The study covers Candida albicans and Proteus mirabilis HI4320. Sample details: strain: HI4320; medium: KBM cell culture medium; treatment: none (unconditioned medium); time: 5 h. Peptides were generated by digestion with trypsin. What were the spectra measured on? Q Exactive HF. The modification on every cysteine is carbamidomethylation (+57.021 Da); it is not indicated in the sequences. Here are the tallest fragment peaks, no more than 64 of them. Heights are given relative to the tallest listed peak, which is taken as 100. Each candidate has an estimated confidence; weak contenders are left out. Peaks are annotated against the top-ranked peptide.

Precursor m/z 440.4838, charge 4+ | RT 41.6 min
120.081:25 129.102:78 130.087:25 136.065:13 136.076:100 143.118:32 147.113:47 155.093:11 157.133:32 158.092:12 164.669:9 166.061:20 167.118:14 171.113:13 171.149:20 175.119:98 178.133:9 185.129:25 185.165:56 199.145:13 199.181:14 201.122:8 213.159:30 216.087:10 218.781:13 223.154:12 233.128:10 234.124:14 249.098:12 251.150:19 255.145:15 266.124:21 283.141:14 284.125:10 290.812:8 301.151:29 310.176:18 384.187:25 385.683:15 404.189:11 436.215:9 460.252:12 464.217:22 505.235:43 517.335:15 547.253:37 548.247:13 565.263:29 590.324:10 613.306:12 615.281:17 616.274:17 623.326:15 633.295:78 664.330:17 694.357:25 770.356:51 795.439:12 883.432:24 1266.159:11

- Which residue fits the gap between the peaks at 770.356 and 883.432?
  The distance between the peaks is 113.076, which fits the residue mass of leucine or isoleucine (L/I), 113.084.

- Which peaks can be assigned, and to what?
  175.119: y1 | 404.189: y3 | 505.235: y4 | 633.295: y5 | 770.356: y6 | 385.683: y6²⁺ | 883.432: y7 | 301.151: b3 | 464.217: b4 | 565.263: b5 | 664.330: b6 | 158.092: y1-NH3 | 615.281: y5-H2O | 616.274: y5-NH3 | 283.141: b3-H2O | 284.125: b3-NH3 | 547.253: b5-H2O | 171.149: int. VV-CO | 185.165: int. VI-CO | 199.145: int. VV | 201.122: int. TV | 213.159: int. VI | 223.154: int. IH-CO | 251.150: int. IH | 266.124: int. HQ | 136.076: immonium Y

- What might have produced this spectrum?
  KGDYTVVIIHQTNDR, 0.99

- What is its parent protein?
  Conjugal transfer protein (pilX9, B1VJ54, Proteus mirabilis), residues 254 to 268.

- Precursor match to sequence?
  We calculate m/z 440.4838, so the error is 0.0 ppm.

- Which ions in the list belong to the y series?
  y1, y3, y4, y5, y6 and y7.

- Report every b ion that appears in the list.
  b3, b4, b5 and b6.